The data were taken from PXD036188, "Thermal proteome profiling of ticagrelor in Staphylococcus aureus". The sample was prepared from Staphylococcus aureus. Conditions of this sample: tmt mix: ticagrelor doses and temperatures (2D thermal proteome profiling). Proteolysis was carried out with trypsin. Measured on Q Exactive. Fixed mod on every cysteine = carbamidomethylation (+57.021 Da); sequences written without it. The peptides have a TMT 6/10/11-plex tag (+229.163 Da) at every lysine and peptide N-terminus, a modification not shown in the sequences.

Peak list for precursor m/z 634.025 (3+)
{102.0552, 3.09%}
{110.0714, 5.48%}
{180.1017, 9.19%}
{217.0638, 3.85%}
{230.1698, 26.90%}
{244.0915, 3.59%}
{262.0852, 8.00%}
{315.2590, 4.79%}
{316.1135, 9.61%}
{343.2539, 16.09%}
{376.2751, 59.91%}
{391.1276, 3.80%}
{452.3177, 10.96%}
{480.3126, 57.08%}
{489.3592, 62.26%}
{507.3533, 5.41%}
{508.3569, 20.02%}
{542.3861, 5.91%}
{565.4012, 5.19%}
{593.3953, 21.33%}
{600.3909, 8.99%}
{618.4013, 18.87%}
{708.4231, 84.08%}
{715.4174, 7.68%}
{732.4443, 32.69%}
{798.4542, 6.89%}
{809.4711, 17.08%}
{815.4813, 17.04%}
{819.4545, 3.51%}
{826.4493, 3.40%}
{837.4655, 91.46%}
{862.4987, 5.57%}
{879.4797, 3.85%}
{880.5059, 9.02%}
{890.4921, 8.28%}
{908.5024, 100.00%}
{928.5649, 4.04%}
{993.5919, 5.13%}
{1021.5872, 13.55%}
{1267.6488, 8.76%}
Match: LHIDEALM(+15.99)NELK, almost certain, 99%
Molecular formula: C78[13C]8H144N18[15N]2O25S | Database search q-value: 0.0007 | Order taken from the database: none
Labelled peaks:
mz,ion
102.0552,immonium E
110.0714,immonium H
230.1698,cleaved tag
244.0915,int(NE)
262.0852,int(M(+15.99)N)
315.2590,a1
316.1135,int(DEA)
343.2539,b1
376.2751,y1
391.1276,int(M(+15.99)NE)
452.3177,a2
480.3126,b2
489.3592,y2
565.4012,a3
593.3953,b3
600.3909,y3-H2O
618.4013,y3
708.4231,b4
715.4174,y4-NH3
732.4443,y4
809.4711,a5
815.4813,y5-CH4SO
819.4545,b5-H2O
837.4655,b5
879.4797,y5
880.5059,a6
890.4921,b6-H2O
908.5024,b6
928.5649,y6-CH4SO
993.5919,a7
1021.5872,b7